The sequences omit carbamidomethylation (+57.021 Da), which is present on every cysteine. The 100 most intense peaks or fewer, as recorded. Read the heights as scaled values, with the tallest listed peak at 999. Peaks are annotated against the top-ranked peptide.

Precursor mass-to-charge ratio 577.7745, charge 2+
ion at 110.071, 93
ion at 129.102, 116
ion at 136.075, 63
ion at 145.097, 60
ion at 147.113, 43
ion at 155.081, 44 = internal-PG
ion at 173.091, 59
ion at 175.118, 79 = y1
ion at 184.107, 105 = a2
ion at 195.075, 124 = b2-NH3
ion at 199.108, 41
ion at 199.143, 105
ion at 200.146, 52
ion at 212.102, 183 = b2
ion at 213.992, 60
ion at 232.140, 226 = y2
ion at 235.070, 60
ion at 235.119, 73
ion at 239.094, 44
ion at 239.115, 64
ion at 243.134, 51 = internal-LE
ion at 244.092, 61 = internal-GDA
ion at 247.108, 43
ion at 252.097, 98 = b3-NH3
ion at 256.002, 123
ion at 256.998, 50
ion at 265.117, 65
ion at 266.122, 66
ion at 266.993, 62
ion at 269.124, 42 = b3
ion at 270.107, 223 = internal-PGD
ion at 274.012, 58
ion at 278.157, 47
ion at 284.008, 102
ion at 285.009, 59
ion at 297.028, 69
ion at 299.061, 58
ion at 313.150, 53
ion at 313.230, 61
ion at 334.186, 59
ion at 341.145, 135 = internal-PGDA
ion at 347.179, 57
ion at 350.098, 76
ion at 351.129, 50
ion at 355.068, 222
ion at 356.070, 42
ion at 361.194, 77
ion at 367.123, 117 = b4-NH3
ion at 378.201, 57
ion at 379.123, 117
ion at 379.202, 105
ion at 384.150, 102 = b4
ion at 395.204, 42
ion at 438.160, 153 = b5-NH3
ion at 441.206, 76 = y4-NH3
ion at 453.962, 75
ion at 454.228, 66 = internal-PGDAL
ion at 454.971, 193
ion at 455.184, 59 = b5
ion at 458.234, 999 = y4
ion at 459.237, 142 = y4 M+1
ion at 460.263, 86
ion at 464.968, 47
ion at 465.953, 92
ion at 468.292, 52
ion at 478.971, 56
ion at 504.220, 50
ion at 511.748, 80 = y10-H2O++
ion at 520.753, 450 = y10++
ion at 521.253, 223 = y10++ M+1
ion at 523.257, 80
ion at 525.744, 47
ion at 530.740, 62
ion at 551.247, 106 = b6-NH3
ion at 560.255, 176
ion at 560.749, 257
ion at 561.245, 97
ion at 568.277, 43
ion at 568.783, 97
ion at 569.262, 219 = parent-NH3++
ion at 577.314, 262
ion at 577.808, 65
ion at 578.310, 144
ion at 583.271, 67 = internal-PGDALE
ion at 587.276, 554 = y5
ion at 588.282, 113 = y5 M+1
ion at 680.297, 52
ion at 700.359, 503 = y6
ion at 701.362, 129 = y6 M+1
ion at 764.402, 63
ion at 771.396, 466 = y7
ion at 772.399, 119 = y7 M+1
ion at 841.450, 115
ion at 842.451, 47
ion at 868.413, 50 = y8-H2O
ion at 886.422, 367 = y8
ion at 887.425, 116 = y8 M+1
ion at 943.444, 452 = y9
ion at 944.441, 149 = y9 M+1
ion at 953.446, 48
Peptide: NPGDALEPEGR (firm, 99%)
Precursor mass error: -1.7 ppm; Cleavages seen: 9 of 10; Source protein: Cartilage acidic protein 1 (CRTAC1, Q9NQ79); Protein positions: 393-403; Organism: Homo sapiens

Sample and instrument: The sample was prepared from Homo sapiens. Fragmentation | HCD.